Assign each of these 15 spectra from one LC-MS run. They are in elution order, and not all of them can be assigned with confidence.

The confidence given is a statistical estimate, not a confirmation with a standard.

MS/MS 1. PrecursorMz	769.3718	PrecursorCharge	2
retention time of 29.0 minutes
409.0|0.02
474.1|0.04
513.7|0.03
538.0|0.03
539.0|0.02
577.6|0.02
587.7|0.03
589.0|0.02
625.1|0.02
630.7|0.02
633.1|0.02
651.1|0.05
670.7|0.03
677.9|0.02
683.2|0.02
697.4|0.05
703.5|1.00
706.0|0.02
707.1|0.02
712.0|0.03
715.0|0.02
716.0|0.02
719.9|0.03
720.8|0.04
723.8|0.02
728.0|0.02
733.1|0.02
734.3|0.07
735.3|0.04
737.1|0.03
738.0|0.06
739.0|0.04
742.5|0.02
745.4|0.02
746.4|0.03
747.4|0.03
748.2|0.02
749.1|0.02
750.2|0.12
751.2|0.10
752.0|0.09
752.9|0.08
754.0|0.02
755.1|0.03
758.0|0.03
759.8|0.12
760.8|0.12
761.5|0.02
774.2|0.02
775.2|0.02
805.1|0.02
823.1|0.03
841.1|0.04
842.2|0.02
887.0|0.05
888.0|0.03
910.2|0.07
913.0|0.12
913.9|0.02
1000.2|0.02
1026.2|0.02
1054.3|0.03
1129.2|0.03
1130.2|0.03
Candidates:
- DGHVEIIANDQGNR [confident, 99%]
Chemical formula: C62H100N22O24 | Mass error: +0.6 ppm | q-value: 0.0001
Assignments: 474.1 y4, 538.0 b5, 651.1 b6, 703.5 y6, 746.4 b7-H2O, 774.2 y7, 1000.2 y9

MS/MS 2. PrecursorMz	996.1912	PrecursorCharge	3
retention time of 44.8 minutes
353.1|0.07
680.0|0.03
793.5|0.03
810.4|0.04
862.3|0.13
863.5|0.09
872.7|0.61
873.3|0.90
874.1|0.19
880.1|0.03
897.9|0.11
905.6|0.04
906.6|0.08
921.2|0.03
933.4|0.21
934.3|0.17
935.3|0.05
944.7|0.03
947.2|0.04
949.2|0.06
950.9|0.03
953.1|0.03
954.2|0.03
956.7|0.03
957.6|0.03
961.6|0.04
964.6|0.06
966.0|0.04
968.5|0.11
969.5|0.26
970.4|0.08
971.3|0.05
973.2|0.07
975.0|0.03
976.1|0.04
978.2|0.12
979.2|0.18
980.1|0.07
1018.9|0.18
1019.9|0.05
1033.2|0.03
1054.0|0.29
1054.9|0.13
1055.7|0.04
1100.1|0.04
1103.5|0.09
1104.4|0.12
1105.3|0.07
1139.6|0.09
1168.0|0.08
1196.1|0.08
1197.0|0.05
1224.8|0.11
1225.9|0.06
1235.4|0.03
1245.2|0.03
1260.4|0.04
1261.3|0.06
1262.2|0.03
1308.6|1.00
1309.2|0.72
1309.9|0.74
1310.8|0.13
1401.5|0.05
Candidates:
- LASVPAGGGAVAVAAAPAGGAAAAGGAAAEPAKEEK [fairly confident, 90%]
Chemical formula: C128H212N38O44 | Mass error: -0.1 ppm | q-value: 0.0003
Assignments: 862.3 y20^2 or b11-H2O, 872.7 y32^3, 880.1 b23^2, 897.9 y21^2, 906.6 b24-H2O^2, 933.4 y22^2 or b12-H2O, 1018.9 y24^2, 1054.0 y25^2, 1103.5 y26^2 or b14-H2O, 1139.6 y12-H2O or y27^2, 1168.0 y28^2, 1196.1 y29^2, 1224.8 y30^2, 1260.4 y31^2, 1308.6 y32^2

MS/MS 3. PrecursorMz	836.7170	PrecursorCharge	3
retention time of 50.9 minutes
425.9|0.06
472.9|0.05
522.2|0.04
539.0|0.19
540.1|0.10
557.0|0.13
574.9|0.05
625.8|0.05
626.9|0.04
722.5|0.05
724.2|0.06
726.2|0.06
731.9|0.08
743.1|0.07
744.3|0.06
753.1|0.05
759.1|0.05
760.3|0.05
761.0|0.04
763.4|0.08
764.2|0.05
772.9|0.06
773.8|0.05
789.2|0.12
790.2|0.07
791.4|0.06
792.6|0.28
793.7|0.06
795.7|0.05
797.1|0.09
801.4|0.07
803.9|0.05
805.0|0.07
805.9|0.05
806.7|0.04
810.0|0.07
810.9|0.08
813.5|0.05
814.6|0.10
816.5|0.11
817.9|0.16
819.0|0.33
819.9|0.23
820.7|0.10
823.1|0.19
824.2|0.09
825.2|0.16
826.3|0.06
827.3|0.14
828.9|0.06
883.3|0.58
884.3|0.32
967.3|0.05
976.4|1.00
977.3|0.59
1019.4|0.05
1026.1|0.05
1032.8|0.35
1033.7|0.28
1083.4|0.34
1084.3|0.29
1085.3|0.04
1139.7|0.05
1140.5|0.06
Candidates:
- DNLTLWTSDNAEEGGDDIKETGK [fairly confident, 90%]
Chemical formula: C104H162N28O44 | Mass error: -0.3 ppm | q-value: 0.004
Assignments: 574.9 y11^2, 731.9 y14^2, 789.2 y15^2, 816.5 a7, 827.3 b7-NH3, 883.3 y17^2, 976.4 y18^2, 1019.4 y10, 1032.8 y19^2, 1083.4 y20^2

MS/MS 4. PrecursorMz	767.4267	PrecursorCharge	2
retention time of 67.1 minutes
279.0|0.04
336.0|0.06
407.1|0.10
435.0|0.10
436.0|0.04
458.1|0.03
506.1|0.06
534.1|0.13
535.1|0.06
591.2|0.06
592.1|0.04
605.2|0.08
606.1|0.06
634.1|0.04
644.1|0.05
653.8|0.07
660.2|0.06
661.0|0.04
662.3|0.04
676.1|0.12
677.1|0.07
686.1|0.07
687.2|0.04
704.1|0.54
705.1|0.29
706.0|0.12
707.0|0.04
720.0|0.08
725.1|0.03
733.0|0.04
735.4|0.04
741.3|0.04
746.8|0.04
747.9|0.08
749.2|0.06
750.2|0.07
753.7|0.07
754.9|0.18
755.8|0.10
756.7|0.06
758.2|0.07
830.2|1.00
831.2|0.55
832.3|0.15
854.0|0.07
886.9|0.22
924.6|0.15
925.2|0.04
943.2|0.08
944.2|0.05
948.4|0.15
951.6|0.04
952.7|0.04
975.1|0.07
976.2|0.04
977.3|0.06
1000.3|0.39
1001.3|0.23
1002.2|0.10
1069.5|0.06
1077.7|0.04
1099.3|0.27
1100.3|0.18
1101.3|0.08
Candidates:
- MFGVVGIPVTSVATR [confident, 99%]
Chemical formula: C69H116N18O19S | Mass error: +0.2 ppm | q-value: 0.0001
Assignments: 279.0 b2, 336.0 b3, 407.1 a4, 435.0 b4, 436.0 b4 isotope, 506.1 a5, 534.1 b5, 535.1 b5 isotope, 591.2 b6, 634.1 y6, 676.1 a7, 686.1 b7-H2O, 687.2 b7-H2O isotope, 704.1 b7, 705.1 b7 isotope, 733.0 y7, 830.2 y8, 831.2 y8 isotope, 925.2 y9-H2O, 943.2 y9, 944.2 y9 isotope, 1000.3 y10, 1099.3 y11, 1100.3 y11 isotope

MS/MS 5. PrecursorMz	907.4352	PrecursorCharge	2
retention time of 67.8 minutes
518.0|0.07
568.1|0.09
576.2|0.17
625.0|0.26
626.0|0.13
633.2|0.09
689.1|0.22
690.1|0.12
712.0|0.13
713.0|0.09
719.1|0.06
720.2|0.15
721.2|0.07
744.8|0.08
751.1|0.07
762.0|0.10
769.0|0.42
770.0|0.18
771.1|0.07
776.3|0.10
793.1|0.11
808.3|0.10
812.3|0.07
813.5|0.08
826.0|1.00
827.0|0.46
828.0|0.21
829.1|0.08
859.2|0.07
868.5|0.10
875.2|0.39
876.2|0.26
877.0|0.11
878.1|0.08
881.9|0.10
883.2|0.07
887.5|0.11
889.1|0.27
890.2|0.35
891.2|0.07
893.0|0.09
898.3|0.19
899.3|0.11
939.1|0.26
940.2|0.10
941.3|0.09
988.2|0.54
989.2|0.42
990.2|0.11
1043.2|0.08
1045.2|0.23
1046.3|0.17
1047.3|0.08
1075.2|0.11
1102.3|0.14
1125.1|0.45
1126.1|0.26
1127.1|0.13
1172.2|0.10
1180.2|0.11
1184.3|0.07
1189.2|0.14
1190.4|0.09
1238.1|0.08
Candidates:
- VIAEYIWIGGSGM[+15.9949]DMR [tentative, 60%]
- VIAEYIWIGGSGMDM[+15.9949]R [tentative, 40%]
Assignments for the first candidate: 576.2 b5, 625.0 y5, 626.0 y5 isotope, 689.1 b6, 690.1 b6 isotope, 712.0 y6, 751.1 y7-H2O, 769.0 y7, 770.0 y7 isotope, 826.0 y8, 827.0 y8 isotope, 875.2 b7, 876.2 b7 isotope, 898.3 prec-H2O^2, 939.1 y9, 940.2 y9 isotope, 988.2 b8, 989.2 b8 isotope, 1045.2 b9, 1046.3 b9 isotope, 1102.3 b10, 1125.1 y10, 1126.1 y10 isotope

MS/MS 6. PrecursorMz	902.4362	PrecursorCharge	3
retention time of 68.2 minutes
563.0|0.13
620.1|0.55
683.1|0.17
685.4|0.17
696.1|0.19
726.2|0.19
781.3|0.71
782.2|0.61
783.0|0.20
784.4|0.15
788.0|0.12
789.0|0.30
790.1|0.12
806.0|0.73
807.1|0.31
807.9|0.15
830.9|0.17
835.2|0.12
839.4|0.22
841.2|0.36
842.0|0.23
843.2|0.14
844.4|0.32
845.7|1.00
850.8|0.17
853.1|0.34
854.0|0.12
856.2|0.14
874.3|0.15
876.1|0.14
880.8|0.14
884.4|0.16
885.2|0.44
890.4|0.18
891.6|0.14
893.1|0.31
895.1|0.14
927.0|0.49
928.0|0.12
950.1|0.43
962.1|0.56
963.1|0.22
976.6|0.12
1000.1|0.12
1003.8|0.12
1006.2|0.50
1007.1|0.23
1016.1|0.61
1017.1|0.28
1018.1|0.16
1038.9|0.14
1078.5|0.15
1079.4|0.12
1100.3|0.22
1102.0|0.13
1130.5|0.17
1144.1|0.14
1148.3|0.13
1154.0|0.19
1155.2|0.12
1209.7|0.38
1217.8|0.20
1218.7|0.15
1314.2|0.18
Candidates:
- GVNPDEAVAYGAAVQGSILSGEGGEETK [fairly confident, 90%]
Chemical formula: C114H181N31O45 | Mass error: +1.5 ppm | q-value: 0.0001
Assignments: 563.0 y5, 620.1 y6, 683.1 b7, 696.1 y14^2, 781.3 y16^2, 789.0 y8-NH3, 790.1 y8-NH3 isotope, 806.0 y8, 807.1 y8 isotope, 841.2 b18-H2O^2, 845.7 y18^2, 853.1 b9, 854.0 b9 isotope, 876.1 y9-NH3, 893.1 y9, 927.0 y19^2, 950.1 b20^2, 962.1 y20^2, 1006.2 y10, 1007.1 y10 isotope, 1016.1 b10, 1017.1 b10 isotope, 1100.3 b24^2, 1144.1 b12, 1217.8 y25^2, 1314.2 b14

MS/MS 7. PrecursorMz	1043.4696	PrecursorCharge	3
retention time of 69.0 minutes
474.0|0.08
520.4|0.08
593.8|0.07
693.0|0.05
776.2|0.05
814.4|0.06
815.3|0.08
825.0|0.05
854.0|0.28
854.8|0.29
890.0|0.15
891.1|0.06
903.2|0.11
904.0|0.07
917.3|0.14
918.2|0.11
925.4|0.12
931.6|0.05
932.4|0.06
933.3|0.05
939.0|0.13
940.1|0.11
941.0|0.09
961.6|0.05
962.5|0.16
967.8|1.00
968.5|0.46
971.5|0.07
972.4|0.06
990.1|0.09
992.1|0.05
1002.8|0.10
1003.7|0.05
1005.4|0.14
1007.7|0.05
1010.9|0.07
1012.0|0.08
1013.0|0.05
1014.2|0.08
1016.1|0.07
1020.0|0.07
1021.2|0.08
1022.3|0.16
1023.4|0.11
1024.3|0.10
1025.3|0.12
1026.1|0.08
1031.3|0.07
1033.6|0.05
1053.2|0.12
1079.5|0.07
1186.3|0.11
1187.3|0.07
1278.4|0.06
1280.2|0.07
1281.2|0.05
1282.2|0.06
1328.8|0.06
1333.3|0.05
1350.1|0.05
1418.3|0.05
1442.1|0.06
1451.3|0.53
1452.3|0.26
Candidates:
- NLPSYC[+57.0215]TDHM[+15.9949]DPTSC[+57.0215]FFPQNLINNVK [fairly confident, 90%]
Chemical formula: C135H202N36O44S3 | Mass error: +1.0 ppm | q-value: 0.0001
Assignments: 474.0 y4, 520.4 y9^2, 593.8 y10^2, 814.4 y7, 967.8 y24^3, 1012.0 y17-H2O^2, 1021.2 y17^2, 1451.3 y24^2

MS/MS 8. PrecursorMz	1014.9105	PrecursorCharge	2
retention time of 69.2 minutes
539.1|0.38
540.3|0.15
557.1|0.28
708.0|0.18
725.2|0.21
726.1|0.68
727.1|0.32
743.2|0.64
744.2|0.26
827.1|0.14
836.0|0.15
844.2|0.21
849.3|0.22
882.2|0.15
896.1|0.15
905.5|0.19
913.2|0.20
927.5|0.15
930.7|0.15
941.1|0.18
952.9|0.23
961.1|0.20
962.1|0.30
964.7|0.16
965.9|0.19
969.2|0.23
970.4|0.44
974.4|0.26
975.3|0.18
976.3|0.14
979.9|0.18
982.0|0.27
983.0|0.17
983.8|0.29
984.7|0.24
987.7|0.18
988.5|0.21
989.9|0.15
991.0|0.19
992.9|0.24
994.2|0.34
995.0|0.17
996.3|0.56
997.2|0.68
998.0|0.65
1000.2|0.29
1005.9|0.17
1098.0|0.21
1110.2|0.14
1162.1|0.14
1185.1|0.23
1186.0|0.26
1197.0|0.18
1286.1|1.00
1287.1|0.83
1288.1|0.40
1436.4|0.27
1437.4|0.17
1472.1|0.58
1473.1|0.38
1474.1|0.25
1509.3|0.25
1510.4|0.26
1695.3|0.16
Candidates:
- DNLTLWTSDM[+15.9949]QDQMDEA [confident, 99%]
Chemical formula: C82H125N21O35S2 | Mass error: -1.2 ppm | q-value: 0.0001
Assignments: 539.1 b5-H2O, 540.3 b5-H2O isotope, 557.1 b5, 708.0 y6, 725.2 b6-H2O, 726.1 b6-NH3, 727.1 b6-NH3 isotope, 743.2 b6, 744.2 b6 isotope, 827.1 b7-NH3, 836.0 y7, 844.2 b7, 913.2 b8-H2O, 1005.9 prec-H2O^2, 1098.0 y9, 1185.1 y10, 1286.1 y11, 1287.1 y11 isotope, 1436.4 b12, 1437.4 b12 isotope, 1472.1 y12, 1473.1 y12 isotope

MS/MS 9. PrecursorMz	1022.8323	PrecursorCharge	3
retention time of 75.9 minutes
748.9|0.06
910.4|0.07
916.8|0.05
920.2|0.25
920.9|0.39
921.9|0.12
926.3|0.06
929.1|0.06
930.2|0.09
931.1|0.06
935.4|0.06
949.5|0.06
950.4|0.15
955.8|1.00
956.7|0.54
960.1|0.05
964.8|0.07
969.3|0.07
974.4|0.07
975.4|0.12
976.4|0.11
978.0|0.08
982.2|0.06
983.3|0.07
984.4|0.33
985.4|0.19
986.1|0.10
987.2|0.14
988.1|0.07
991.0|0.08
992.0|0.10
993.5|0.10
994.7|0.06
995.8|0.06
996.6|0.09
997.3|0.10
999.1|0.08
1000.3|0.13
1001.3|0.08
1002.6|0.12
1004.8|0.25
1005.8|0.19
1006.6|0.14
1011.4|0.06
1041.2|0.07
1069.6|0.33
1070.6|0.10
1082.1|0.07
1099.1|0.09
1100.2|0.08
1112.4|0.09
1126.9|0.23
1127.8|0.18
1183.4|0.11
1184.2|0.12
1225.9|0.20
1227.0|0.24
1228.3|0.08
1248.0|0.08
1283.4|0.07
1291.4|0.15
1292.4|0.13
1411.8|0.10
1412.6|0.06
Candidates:
- SNPWSELDGLQPETTIINEHLGNINM[+15.9949]K [fairly confident, 90%]
Chemical formula: C132H208N36O46S | Mass error: -0.4 ppm | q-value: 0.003
Assignments: 920.9 y16^2, 955.8 y25^3, 969.3 b9-NH3, 984.4 y17^2, 1041.2 y18^2, 1069.6 y19^2, 1248.0 y22^2, 1411.8 y12, 1412.6 y12 isotope

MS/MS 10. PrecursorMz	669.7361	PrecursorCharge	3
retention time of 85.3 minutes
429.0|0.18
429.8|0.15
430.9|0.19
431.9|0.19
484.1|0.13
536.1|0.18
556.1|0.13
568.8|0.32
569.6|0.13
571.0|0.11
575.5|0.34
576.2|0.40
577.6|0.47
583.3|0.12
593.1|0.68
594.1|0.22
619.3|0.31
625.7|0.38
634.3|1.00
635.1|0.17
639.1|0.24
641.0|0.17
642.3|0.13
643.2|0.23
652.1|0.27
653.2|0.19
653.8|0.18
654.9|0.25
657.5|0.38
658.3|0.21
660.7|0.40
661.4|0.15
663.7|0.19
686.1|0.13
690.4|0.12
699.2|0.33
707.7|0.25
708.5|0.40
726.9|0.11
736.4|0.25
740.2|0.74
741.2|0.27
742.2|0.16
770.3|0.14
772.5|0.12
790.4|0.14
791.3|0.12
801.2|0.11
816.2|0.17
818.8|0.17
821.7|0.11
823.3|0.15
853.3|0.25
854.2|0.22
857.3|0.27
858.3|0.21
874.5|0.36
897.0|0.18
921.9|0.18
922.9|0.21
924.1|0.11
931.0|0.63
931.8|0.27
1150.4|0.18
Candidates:
- KITNVTLSPSIIFGYLLK [confident, 99%]
Chemical formula: C96H159N21O25 | Mass error: +2.4 ppm | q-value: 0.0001
Assignments: 429.0 b8^2 or a4, 536.1 y4, 556.1 b5, 568.8 b11-H2O^2, 575.5 y10^2, 577.6 b11^2, 593.1 y5, 594.1 y5 isotope, 619.3 y11^2, 634.3 b12^2, 663.7 prec-H2O^3, 707.7 b13^2, 736.4 b14^2, 740.2 y6, 741.2 y6 isotope, 770.3 b7, 853.3 y7, 857.3 b8, 874.5 b16^2, 931.0 b17^2

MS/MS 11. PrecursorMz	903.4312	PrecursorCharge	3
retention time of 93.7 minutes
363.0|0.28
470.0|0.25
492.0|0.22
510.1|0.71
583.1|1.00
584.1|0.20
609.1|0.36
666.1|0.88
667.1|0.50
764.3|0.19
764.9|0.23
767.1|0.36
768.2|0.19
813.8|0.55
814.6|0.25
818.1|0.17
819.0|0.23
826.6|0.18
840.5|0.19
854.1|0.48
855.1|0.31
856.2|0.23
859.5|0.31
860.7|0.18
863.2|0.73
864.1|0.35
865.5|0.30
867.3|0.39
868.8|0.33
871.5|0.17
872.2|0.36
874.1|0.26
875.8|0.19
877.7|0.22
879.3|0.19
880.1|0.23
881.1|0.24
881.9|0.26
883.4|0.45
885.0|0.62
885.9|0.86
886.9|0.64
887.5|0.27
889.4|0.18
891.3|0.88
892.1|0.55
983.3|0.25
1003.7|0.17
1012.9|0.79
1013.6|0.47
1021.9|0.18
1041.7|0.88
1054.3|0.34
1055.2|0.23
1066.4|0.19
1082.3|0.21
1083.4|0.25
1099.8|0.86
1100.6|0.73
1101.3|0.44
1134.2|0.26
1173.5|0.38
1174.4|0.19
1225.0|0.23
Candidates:
- NPEEIPWAEAGADFVVESTGVFTDK [confident, 99%]
Chemical formula: C122H178N28O42 | Mass error: +2.4 ppm | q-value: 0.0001
Assignments: 363.0 y3, 470.0 b4, 492.0 y9^2 or y4-H2O, 510.1 y4, 583.1 b5, 584.1 b5 isotope, 609.1 y5, 666.1 y6, 667.1 y6 isotope, 764.3 b14^2, 767.1 y7, 768.2 y7 isotope, 813.8 b15^2, 863.2 b16^2, 983.3 y9, 1012.9 b19-H2O^2, 1021.9 b19^2, 1066.4 b9, 1082.3 y10, 1099.8 b21^2, 1173.5 b22^2

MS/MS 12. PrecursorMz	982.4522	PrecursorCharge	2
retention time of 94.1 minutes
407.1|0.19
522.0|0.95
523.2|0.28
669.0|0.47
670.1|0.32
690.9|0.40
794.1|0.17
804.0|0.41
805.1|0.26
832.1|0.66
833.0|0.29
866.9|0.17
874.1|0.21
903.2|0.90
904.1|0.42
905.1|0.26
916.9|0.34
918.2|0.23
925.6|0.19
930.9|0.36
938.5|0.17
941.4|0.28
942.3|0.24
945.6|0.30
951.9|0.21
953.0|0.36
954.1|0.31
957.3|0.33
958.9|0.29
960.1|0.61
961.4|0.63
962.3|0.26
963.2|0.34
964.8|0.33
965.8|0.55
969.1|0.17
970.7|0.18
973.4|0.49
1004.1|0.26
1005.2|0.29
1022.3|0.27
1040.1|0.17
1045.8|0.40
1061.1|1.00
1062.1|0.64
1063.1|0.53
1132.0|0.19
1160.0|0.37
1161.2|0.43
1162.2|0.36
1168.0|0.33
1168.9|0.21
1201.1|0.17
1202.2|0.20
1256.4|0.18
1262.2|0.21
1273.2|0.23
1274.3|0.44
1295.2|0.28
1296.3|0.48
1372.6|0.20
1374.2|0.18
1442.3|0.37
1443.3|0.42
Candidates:
- DVMDMVLVTQYFDTMR [confident, 99%]
Chemical formula: C85H134N20O27S3 | Mass error: +0.5 ppm | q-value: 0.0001
Assignments: 407.1 y3, 522.0 y4, 523.2 y4 isotope, 669.0 y5, 690.9 b6, 804.0 b7, 805.1 b7 isotope, 832.1 y6, 833.0 y6 isotope, 903.2 b8, 904.1 b8 isotope, 960.1 y7, 973.4 prec-H2O^2, 1004.1 b9, 1061.1 y8, 1062.1 y8 isotope, 1256.4 y10-NH3, 1273.2 y10, 1295.2 b11, 1442.3 b12

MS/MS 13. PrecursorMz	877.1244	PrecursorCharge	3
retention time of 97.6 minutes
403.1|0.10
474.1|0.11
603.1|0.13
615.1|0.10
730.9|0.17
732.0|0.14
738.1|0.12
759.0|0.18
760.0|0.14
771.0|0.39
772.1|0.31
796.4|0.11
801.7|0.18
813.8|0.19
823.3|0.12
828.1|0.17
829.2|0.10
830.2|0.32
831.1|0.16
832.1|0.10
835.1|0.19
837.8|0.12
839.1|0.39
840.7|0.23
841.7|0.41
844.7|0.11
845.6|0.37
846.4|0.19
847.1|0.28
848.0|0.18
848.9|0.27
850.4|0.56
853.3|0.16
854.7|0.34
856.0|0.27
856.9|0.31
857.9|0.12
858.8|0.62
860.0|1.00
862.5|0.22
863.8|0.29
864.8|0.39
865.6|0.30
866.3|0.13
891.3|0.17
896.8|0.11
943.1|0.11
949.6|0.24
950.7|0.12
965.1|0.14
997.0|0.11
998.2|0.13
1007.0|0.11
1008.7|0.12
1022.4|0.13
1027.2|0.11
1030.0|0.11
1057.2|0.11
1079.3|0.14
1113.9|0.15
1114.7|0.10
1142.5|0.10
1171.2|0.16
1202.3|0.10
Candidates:
- ILLLDEATSALDAGSESIVQEALDR [fairly confident, 90%]
Chemical formula: C112H189N29O43 | Mass error: +0.7 ppm | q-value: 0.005
Assignments: 403.1 y3, 474.1 y4, 830.2 y7, 831.1 y7 isotope, 835.1 b17-H2O^2, 1202.3 y23^2

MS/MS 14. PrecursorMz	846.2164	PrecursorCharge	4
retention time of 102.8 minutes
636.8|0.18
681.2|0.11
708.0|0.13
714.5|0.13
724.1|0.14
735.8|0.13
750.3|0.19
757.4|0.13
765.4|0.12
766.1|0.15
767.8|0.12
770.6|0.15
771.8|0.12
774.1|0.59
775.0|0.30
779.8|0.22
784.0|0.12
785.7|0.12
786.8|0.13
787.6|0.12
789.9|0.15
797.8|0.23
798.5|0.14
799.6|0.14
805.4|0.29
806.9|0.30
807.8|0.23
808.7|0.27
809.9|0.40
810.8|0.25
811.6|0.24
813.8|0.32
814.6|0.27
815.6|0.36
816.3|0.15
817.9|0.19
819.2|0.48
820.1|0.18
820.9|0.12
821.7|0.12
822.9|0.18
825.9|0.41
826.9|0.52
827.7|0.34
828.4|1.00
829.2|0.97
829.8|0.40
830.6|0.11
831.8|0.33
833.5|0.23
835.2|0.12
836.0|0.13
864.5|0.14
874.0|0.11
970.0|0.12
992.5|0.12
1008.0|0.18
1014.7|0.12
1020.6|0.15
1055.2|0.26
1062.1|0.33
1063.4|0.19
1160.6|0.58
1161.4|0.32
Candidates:
- VVSQYSTLLAPLAVDAVLSVVDPAKPDMVDLR [fairly confident, 90%]
Chemical formula: C152H253N37O47S | Mass error: +2.9 ppm | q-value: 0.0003
Assignments: 765.4 b7, 774.1 y22^3, 864.5 b17^2, 1062.1 y30^3, 1160.6 y22^2

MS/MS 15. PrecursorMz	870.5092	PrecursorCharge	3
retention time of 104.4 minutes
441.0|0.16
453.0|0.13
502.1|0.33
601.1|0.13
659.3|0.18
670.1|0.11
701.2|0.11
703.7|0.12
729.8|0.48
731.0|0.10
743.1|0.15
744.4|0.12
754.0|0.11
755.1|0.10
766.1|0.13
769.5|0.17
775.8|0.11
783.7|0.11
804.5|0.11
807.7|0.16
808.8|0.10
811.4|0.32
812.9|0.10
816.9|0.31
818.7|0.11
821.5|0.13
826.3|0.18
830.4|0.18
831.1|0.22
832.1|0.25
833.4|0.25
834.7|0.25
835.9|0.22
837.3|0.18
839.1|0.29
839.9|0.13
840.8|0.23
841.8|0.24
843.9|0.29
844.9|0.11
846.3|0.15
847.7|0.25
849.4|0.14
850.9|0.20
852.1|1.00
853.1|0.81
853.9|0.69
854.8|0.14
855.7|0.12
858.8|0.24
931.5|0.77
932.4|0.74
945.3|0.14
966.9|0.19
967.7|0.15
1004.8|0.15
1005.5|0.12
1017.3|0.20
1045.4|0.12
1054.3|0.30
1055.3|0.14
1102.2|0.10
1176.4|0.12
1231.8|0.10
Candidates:
- AAILDTALLQALVLTGQSSAAVELLK [fairly confident, 90%]
Chemical formula: C117H205N29O37 | Mass error: +0.2 ppm | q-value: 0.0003
Assignments: 502.1 y4, 769.5 b8, 830.4 y8

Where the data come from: The enzyme used for digestion was trypsin. The peptide ions were fragmented by CID. Fragments were measured at unit resolution, so match them within 0.5 m/z.